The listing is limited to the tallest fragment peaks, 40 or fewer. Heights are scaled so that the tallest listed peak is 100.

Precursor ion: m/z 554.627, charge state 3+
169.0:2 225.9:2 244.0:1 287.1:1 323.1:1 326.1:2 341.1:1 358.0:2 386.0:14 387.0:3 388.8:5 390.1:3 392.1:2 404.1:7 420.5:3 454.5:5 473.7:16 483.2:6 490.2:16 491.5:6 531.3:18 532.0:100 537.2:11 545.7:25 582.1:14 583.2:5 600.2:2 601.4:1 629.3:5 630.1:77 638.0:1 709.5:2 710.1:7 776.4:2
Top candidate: ENC(+57.02)PVPGK(+4.03)PGEAVAAR(+6.02) - 0.90
Modifications: carbamidomethylation on C3, a SILAC label on K8 and a heavy SILAC label on R16 | Molecular formula: C63[13C]6H110[2H]4N22O23S | Monoisotopic mass: 1660.8600 Da | Intensity explained: 67% | Neutral mass: 1660.859 Da | Stretches of unproven order: E1-N2, P4-V5, P6-K8, P9-R16
Fragment assignments: b3-18 = 386.0; y8^2+ = 388.8; b3 = 404.1; y13^3+ = 420.5; y14^3+ = 473.7; y11^2+ = 532.0; b5-18 = 582.1; b5 = 600.2; y13^2+ = 630.1; y14^2+ = 710.1; y8 = 776.4

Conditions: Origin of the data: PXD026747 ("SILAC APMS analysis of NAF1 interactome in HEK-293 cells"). The sample was sourced from Homo sapiens. Recorded for this sample: strain: Flp-In T-REx 293; material: cells; time: 3 h induction. The peptides result from digestion with trypsin. For these measurements the instrument was LTQ Orbitrap Elite. MS2 resolution: low (0.5 m/z tolerance).